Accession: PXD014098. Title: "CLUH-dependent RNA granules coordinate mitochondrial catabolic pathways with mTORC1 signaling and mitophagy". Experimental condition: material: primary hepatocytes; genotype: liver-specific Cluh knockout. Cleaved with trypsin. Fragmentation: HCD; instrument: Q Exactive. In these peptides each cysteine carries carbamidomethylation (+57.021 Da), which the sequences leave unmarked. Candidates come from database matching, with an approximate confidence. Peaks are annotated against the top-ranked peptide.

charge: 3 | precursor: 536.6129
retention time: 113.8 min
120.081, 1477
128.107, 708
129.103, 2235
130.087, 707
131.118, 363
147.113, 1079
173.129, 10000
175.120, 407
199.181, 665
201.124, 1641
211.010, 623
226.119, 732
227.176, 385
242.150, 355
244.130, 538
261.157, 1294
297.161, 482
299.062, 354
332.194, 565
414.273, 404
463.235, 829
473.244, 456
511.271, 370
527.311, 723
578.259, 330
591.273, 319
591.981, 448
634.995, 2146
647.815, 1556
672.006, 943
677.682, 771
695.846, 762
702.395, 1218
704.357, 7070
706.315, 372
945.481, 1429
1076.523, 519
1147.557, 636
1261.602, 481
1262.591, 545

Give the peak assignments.
y1 147.113, y2 261.157, y3 332.194, y4 463.235, y5 578.259, y6 706.315, y10^2 591.273, y11^2 647.815, y12^2 704.357, b2 201.124, y1-H2O 129.103, y1-NH3 130.087, y2-NH3 244.130, y12-NH3^2 695.846, a2 173.129, int IL-CO 199.181, int IL 227.176, immonium F 120.081

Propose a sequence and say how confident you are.
SILLRGFDQDMANK
Chance of being right: 99%

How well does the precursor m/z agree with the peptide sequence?
The calculated m/z comes out at 536.6119, for an error of +2.0 ppm.

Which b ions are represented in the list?
b2.

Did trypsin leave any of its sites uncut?
1 left uncut: after R5.

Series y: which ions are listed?
y1, y2, y3, y4, y5, y6, y10, y11 and y12.